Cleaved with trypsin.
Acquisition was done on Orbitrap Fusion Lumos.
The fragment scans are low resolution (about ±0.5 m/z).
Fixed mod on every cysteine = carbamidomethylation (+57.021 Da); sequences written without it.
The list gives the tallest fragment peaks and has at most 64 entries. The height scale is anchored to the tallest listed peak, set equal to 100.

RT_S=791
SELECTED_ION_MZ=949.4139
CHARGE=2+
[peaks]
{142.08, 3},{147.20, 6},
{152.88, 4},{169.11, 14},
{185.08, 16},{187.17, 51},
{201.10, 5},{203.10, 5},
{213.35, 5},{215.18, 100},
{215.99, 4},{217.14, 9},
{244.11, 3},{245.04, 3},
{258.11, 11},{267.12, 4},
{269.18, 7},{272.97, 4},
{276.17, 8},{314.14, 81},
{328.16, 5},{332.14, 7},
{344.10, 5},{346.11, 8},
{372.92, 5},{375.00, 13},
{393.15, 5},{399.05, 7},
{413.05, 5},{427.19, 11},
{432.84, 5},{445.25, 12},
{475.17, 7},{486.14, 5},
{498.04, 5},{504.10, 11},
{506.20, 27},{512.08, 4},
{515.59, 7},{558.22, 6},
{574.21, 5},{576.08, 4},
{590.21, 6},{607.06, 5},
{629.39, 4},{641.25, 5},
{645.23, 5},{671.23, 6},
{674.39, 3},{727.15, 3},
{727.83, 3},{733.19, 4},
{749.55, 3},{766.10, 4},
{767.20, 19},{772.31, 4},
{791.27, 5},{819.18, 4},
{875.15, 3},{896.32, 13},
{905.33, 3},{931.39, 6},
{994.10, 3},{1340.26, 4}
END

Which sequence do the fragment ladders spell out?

The precursor's neutral mass is 1896.813 Da, given m/z 949.4139 and charge 2+.

Take water plus a proton (19.018) as the start and read the y series from the C-terminus:
y1 147.20: +128.18 = K/Q
y2 276.17: +128.97 = E
y3 375.00: +98.83 = V
y4 506.20: +131.20 = M
y5 607.06: +100.86 = T
y6 767.20: +160.14 = C(+57.02)
y7 896.32: +129.12 = E
From the final y ion to the full peptide (MH+): 1001.50 = an unassigned stretch

b fragments, read from the N-terminus, starting with one proton (1.007):
b2 215.18: +214.17 = a mass that would fit D + V, or L/I + T
b3 314.14: +98.96 = V
b4 427.19: +113.05 = L/I
b5 558.22: +131.03 = M

Between the cleavages of b 558.22 and y 896.32, by the precursor mass: 444.29 = an unassigned stretch

So far the sequence reads {214.17}VLM{444.29}ECTMVE(K/Q), with masses in place of the unread parts. L = Leu or Ile.

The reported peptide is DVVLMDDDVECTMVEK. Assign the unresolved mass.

DV weighs 214.095, for the gap of 214.17.
DDDV weighs 444.149, for the gap of 444.29.
Whole peptide: calculated 1896.816 Da, measured 1896.813.

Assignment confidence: firm, 98%
Fragment annotation: y1 = 147.20; y2 = 276.17; y3 = 375.00; y4 = 506.20; y5 = 607.06; y6 = 767.20; y7 = 896.32; b2 = 215.18; b3 = 314.14; b4 = 427.19; b5 = 558.22; y2-H2O = 258.11; y5-NH3 = 590.21; a2 = 187.17; a4 = 399.05; a6 = 645.23